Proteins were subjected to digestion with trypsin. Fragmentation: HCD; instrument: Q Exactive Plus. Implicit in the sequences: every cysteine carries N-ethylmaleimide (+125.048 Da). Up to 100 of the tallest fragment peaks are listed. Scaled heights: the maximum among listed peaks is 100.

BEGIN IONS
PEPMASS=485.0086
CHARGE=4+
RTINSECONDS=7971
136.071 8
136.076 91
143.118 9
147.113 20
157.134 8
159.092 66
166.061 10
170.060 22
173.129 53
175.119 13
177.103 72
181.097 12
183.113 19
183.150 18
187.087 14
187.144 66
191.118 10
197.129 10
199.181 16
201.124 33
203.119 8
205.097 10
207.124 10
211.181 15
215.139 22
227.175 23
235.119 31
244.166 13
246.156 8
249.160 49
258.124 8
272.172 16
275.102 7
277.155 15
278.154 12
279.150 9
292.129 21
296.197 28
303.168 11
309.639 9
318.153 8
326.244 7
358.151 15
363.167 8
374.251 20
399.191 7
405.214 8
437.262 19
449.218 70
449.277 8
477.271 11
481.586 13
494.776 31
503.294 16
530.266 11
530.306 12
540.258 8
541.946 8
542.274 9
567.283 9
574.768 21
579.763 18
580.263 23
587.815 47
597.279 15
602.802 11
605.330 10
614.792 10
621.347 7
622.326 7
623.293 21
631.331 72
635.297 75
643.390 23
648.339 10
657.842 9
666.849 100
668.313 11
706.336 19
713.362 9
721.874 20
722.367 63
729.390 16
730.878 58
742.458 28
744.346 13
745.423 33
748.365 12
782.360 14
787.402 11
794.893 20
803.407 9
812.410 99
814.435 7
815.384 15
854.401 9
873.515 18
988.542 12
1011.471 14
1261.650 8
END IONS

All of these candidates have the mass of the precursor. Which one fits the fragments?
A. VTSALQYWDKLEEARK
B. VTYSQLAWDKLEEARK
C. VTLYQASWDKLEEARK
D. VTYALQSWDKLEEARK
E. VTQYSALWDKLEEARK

Answer: C

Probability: 99%
Ion assignments: 147.113 -> y1 +K, 374.251 -> y3 +AR, 503.294 -> y4 +E, 745.423 -> y6 +LE, 873.515 -> y7 +K, 437.262 -> y7(2+), 988.542 -> y8 +D, 494.776 -> y8(2+), 587.815 -> y9(2+) +W, 1261.650 -> y10 +S, 631.331 -> y10(2+), 666.849 -> y11(2+) +A, 730.878 -> y12(2+) +Q, 812.410 -> y13(2+) +Y, 541.946 -> y13(3+), 201.124 -> b2 +VT, 477.271 -> b4 +LY, 605.330 -> b5 +Q, 622.326 -> y10-H2O(2+), 657.842 -> y11-H2O(2+), 721.874 -> y12-H2O(2+), 722.367 -> y12-NH3(2+), 803.407 -> y13-H2O(2+), 183.113 -> b2-H2O, 296.197 -> b3-H2O, 173.129 -> a2, 449.277 -> a4, 187.144 -> int. TL-CO, 197.129 -> int. TL-H2O, 215.139 -> int. TL, 249.160 -> int. LY-CO, 277.155 -> int. LY, 292.129 -> int. YQ, 363.167 -> int. YQA, 405.214 -> int. LYQ, 136.076 -> Y immonium, 159.092 -> W immonium
Likely co-fragmented peptide: GFPHGTFAWGNMK, charge 3, m/z 483.90; its peaks: 205.097 -> b2, 278.154 -> y2, 449.218 -> y4, 597.279 -> b6, 635.297 -> y5, 706.336 -> y6, 744.346 -> b7, 815.384 -> b8, 1011.471 -> y9